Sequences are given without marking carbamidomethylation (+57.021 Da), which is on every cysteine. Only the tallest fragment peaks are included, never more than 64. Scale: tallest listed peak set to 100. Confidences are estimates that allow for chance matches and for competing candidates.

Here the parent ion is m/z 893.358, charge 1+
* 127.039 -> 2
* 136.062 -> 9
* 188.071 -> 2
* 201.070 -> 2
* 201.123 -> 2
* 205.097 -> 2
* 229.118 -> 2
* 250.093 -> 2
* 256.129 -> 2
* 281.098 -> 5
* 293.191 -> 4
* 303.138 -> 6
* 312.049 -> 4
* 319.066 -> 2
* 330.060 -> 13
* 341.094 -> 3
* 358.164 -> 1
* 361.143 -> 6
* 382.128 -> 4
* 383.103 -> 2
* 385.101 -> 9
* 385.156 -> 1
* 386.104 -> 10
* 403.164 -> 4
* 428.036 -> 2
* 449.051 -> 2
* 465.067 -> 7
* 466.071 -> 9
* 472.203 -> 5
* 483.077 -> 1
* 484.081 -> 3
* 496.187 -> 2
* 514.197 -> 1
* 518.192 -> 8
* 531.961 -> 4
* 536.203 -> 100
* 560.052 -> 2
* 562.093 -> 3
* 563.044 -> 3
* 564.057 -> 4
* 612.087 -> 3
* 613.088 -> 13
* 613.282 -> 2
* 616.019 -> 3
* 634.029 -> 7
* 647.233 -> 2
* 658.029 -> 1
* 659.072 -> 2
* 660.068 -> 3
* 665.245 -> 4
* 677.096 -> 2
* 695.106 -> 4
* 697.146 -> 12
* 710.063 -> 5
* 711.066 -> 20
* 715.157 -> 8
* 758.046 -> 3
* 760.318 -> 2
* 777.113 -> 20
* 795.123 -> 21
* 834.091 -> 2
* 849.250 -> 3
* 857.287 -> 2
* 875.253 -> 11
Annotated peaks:
201.123: a2
229.118: b2
256.129: PGT internal
358.164: b3
382.128: y3
403.164: PGTM[Oxidation] internal
472.203: y5-CH4SO
518.192: y5-H2O
536.203: y5
613.282: b6
647.233: y6-H2O
665.245: y6
760.318: b7
Sequence: DLEPGTM[Oxidation]D
Confidence: almost certain, 99%
Mods: oxidation on M7; Chemical formula: C35H56N8O17S; Backbone bonds with an ion: 5 of 7; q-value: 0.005; Neutral mass: 892.351 Da; Order not fixed by the main ion series: D1-L2, P4-G5

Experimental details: The sample was sourced from Homo sapiens. Experimental condition: strain: A375; material: melanoma cells; extract: MHC class I immunopeptides (mild acid elution); method: Orbitrap Astral, data dependent acquisition. Sample preparation did not include digestion with a protease. Fragmented using HCD.